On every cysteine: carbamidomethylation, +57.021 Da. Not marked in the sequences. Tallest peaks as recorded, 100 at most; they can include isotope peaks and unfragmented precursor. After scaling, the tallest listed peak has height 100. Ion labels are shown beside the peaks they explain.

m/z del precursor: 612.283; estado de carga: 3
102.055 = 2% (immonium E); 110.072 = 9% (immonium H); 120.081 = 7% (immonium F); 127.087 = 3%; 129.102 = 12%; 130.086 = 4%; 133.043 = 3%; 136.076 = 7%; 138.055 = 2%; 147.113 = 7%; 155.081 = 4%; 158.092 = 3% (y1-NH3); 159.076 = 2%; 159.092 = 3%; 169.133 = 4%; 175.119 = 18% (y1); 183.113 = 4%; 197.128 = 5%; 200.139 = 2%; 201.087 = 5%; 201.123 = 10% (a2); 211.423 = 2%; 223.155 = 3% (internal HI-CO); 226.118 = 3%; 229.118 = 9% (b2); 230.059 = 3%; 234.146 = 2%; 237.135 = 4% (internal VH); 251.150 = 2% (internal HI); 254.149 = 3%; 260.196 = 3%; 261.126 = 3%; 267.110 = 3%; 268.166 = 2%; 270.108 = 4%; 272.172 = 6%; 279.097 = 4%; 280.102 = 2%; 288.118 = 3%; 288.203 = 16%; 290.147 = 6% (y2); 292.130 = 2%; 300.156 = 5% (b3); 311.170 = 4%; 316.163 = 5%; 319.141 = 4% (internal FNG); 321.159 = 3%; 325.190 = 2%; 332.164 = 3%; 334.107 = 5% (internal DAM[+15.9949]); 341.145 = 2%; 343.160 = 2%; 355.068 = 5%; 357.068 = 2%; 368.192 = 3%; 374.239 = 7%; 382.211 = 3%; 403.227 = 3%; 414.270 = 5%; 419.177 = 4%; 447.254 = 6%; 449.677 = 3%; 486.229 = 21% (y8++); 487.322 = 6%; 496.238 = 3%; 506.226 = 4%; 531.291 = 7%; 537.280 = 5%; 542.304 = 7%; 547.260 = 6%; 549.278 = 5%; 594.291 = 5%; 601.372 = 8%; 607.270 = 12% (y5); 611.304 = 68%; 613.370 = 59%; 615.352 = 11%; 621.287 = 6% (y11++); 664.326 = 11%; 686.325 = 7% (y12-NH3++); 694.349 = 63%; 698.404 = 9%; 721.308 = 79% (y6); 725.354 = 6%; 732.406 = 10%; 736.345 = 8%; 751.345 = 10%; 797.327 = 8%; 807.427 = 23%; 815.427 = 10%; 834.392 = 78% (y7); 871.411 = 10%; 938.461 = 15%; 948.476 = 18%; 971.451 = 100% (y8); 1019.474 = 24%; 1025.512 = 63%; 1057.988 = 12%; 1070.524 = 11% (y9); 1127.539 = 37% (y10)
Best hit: IDAM[+15.9949]FNGVHINSTEDR (99%)
Chemical formula: C76H119N23O28S; Monoisotopic mass: 1833.8316 Da; Explained intensity: 39%; Backbone bonds with an ion: 11 of 15; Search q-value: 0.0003; Residues whose order the peaks leave open: I1-D2, M4-F5, S12-E14

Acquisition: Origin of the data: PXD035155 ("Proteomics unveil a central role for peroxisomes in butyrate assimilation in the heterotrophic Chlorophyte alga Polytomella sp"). This sample is of Polytomella sp. SAG 198.80 origin. The study asks which metabolic pathways let the non-photosynthetic green alga Polytomella sp. assimilate butyrate, a volatile fatty acid found in dark fermentation effluents. Cells were grown on acetate or butyrate at 1 gC/L, sampled in exponential phase and compared by label-free quantitative proteomics, with three biological replicates per carbon source. Experimental condition: strain: SAG 198.80; material: cells; medium: HBP medium with butyrate (1 gC/L); time: exponential growth phase. Digest: trypsin. Recorded on Q Exactive HF.